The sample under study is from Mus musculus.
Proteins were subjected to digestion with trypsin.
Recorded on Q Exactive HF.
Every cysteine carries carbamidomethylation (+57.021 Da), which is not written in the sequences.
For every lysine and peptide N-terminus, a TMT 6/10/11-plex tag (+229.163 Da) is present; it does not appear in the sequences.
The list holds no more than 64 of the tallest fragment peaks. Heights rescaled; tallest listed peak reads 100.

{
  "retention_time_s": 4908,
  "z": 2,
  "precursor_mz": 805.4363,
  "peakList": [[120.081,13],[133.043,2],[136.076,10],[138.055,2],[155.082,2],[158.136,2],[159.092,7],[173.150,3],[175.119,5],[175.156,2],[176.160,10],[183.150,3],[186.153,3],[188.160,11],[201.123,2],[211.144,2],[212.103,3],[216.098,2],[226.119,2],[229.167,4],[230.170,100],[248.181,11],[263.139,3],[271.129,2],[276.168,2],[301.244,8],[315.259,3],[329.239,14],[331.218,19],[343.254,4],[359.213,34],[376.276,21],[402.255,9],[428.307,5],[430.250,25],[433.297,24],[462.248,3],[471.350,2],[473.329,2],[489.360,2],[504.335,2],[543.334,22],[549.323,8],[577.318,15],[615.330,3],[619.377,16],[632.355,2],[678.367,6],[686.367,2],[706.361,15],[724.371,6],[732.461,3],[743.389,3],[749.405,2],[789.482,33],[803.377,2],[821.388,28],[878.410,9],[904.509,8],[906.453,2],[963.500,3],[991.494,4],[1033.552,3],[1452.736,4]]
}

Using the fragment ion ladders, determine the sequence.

The precursor sits at m/z 805.4363 with charge 2+, so the neutral mass is 1608.858 Da.

y-ion series, C-terminus onward, starting at 19.018 (water plus a proton):
y1 376.276: +357.258 = K(+229.16)
y2 433.297: +57.021 = G
y3 619.377: +186.080 = W
y4 732.461: +113.084 = L/I
y5 789.482: +57.021 = G
y6 904.509: +115.027 = a gap consistent with D
y7 1033.552: +129.043 = E
End of the y ladder to MH+: 576.31 = unidentified residues

Reading the b ions from the N-terminus, with a proton (1.007) as the start:
b1 359.213: +358.206 = E with the terminal +229.16
b2 430.250: +71.037 = A
b3 577.318: +147.068 = F
b4 706.361: +129.043 = E
b5 821.388: +115.027 = a gap consistent with D
b6 878.410: +57.022 = G
b7 991.494: +113.084 = L/I
Mass difference, last b ion to MH+ minus H2O: 600.36 = unidentified residues

Reading, N- to C-terminus: EAFE[gap 115.027]GLWGK (unresolved stretches are given as masses). I and L are not distinguished.

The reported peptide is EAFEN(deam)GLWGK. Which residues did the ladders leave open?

Gap 115.027 -> N(deam) (115.027)
Whole peptide: calculated 1608.855 Da, measured 1608.858.

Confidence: 0.99
Peak identities: 230.170 [whole tag]; 359.213 [b1]; 789.482 [y5]; 821.388 [b5]; 430.250 [b2]; 433.297 [y2]; 376.276 [y1]; 331.218 [a1]; 619.377 [y3]; 706.361 [b4]; 577.318 [b3]; 120.081 [imm(F)]; 402.255 [a2]; 878.410 [b6]; 549.323 [a3]; 904.509 [y6]; 159.092 [imm(W)]; 678.367 [a4]; 991.494 [b7]; 732.461 [y4]; 963.500 [a7]; 1033.552 [y7]; 803.377 [b5-H2O]